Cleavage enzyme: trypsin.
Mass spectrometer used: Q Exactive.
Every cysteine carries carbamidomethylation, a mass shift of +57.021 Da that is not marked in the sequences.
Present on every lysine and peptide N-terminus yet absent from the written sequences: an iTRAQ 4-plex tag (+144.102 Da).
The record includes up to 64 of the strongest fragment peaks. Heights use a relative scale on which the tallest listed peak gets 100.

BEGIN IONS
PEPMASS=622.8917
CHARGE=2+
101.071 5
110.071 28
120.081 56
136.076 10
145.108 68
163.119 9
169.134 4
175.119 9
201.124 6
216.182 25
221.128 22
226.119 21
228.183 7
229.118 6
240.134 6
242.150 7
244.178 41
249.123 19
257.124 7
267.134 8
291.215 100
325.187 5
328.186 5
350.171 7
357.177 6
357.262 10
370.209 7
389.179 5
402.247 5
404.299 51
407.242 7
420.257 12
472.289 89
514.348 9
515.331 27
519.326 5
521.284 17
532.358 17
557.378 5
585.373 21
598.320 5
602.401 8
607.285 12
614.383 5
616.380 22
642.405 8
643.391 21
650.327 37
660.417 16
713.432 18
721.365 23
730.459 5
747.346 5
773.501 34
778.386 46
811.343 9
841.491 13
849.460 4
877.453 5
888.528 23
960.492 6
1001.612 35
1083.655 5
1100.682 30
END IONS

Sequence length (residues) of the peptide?
Length: 8 residues.

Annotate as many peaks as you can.
* 291.215 = y1 +K
* 404.299 = y2 +I
* 532.358 = y3 +Q
* 660.417 = y4 +Q
* 773.501 = y5 +L
* 888.528 = y6 +D
* 1001.612 = y7 +L
* 244.178 = b1 +V
* 357.262 = b2 +L
* 472.289 = b3 +D
* 585.373 = b4 +L
* 713.432 = b5 +Q
* 841.491 = b6 +Q
* 514.348 = y3-H2O
* 515.331 = y3-NH3
* 642.405 = y4-H2O
* 643.391 = y4-NH3
* 216.182 = a1
* 557.378 = a4
* 614.383 = precursor-NH3++
* 201.124 = internal LD-CO
* 229.118 = internal LD
* 242.150 = internal LQ
* 257.124 = internal QQ
* 357.177 = internal DLQ
* 370.209 = internal LQQ
* 101.071 = imm(Q)
* 145.108 = cleaved tag

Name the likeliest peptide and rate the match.
VLDLQQIK
P(correct): 99%